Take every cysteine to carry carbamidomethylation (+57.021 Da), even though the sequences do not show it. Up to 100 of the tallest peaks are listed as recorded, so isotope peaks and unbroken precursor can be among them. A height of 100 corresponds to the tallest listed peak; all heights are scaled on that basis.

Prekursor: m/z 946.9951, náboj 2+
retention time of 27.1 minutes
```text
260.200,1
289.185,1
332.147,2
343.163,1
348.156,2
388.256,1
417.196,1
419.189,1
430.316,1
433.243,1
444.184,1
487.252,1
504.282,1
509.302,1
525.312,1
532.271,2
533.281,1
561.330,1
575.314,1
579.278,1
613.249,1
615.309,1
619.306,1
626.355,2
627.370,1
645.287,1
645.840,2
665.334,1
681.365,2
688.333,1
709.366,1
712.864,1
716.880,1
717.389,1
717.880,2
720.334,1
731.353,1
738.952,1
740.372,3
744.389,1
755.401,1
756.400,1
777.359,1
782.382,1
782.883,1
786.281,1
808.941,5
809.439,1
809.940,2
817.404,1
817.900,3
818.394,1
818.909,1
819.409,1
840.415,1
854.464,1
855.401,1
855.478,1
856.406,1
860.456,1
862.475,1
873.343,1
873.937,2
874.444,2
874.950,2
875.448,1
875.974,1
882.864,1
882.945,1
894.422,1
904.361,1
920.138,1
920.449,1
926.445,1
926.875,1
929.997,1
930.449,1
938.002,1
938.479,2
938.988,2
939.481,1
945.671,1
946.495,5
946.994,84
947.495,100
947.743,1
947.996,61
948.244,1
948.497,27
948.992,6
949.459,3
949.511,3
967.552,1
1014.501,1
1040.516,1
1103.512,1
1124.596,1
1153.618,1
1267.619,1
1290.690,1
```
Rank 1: FEALAAHDAIVETHGALK (confidence 0.99)
Modifications: none
Molecular formula: C85H133N23O26
Monoisotopic mass: 1891.9792 Da
Mass error: -1.9 ppm
Explained intensity: 84%
Bonds covered: 15 of 17
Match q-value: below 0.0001
Protein match: Fumarate hydratase class II (fumC, A0ABY0LU02)
Observed mass: 1891.976 Da
Order not shown by the fragments: F1-E2, G15-A16
Peak annotations:
260.200  y2
348.156  b3
388.256  y4
504.282  a5
525.312  y5
532.271  b5
626.355  y6
645.840  y12++
681.365  y13++
716.880  y14++
740.372  b7
755.401  y7
756.400  y7 iso1
808.941  y16++
809.439  y16++ iso1
809.940  y16++ iso2
817.404  b16++
854.464  y8
855.401  b8
856.406  b8 iso1
873.937  b17++
874.444  b17++ iso1
874.950  b17++ iso2
875.448  b17++ iso3
926.445  b9
938.002  prec-H2O++
938.479  prec-NH3++
938.988  prec-NH3++ iso1
946.994  prec++
947.495  prec++ iso1
947.996  prec++ iso2
948.497  prec++ iso3
967.552  y9
1153.618  y11
1267.619  b12
1290.690  y12

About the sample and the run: Species of origin: Flavobacterium sp. F52. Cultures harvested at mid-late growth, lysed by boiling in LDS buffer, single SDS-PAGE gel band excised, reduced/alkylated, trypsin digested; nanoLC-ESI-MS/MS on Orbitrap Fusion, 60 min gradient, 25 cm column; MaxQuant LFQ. Conditions of this sample: strain: DSM2064 (UW101); material: whole cells; medium: minimal A medium with glucose. Proteolysis: trypsin. Source instrument: Orbitrap Fusion.